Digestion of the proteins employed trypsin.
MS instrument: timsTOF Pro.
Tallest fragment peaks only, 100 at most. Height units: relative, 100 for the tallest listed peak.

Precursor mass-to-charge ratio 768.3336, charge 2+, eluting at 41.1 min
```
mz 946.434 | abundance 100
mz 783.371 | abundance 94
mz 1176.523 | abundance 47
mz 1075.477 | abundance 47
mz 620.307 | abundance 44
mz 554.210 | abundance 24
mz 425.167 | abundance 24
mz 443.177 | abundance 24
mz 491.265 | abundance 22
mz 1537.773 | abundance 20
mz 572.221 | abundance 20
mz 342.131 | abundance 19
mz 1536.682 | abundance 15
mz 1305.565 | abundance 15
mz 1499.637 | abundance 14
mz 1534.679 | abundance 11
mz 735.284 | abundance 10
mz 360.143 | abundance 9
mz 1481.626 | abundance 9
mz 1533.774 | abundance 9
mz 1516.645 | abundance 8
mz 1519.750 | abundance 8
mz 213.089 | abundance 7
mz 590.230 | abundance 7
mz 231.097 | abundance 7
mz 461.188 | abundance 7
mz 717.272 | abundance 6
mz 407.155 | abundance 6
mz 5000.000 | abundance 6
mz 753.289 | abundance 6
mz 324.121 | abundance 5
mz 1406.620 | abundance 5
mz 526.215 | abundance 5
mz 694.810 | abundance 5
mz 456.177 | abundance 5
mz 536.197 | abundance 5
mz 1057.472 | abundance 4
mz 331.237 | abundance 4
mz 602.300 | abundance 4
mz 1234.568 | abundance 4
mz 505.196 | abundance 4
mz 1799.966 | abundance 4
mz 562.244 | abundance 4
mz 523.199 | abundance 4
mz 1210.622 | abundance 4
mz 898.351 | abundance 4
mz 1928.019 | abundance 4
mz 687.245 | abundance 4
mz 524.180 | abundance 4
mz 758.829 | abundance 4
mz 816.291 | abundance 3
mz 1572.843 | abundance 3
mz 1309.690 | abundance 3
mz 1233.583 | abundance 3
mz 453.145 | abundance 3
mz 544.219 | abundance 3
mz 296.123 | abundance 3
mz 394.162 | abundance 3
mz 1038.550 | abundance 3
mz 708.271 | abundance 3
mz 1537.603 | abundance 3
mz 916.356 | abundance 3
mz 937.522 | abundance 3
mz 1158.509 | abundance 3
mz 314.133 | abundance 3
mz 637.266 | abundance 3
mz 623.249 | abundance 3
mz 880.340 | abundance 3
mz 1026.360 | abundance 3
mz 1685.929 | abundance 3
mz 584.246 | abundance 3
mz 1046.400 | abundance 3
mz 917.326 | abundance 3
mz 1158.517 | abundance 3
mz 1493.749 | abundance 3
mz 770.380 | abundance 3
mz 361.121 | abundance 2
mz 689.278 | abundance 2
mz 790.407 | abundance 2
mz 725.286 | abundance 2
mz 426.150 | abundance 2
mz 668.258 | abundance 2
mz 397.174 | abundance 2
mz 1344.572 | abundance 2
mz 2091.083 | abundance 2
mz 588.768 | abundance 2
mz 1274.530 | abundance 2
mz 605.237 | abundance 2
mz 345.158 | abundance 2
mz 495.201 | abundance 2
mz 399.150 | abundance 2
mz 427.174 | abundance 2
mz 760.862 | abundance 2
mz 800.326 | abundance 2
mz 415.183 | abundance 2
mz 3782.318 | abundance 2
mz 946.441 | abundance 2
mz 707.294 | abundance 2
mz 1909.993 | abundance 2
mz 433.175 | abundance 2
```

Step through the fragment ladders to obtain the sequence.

Precursor neutral mass is 1534.653 Da (m/z 768.3336, charge state 2+).

From the C-terminus, the y series, with water plus one proton (19.018) as its origin:
y 331.237: +312.219 = possibly R + R
y 491.265: +160.028 = C(+57.02)
y 620.307: +129.042 = E
y 783.371: +163.064 = Y
y 946.434: +163.063 = Y
y 1075.477: +129.043 = E
y 1176.523: +101.046 = T
y 1305.565: +129.042 = E
y 1406.620: +101.055 = T
Going from the last y ion to the whole peptide (MH+): 129.04 = E

b ladder as read from the N-terminus, with a proton (1.007) as the base:
b2 231.097: +230.090 = a gap, perhaps E + T, or M + V
b3 360.143: +129.046 = E
b4 461.188: +101.045 = T
b5 590.230: +129.042 = E
b6 753.289: +163.059 = Y
b7 916.356: +163.067 = Y

Together the steps give ETETEYYEC(+57.02)[gap 312.219], with each open stretch written as its mass.

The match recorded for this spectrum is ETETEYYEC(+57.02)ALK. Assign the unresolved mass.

312.219 Da is ALK, whose residues add up to 312.216.
Its calculated mass is 1534.650 Da, and the precursor gives 1534.653.

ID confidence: 0.99
Peak labels: 331.24 y3; 491.27 y4; 620.31 y5; 783.37 y6; 946.43 y7; 1075.48 y8; 1176.52 y9; 588.77 y9(2+); 1305.57 y10; 1406.62 y11; 231.10 b2; 360.14 b3; 461.19 b4; 590.23 b5; 753.29 b6; 916.36 b7; 602.30 y5-H2O; 1057.47 y8-H2O; 1158.52 y9-H2O; 694.81 y11-H2O(2+); 213.09 b2-H2O; 342.13 b3-H2O; 443.18 b4-H2O; 572.22 b5-H2O; 735.28 b6-H2O; 898.35 b7-H2O; 345.16 internal-C(+57.02)AL; 361.12 internal-EC(+57.02)A; 394.16 internal-TEY; 453.15 internal-YEC(+57.02); 456.18 internal-EYY; 524.18 internal-YEC(+57.02)A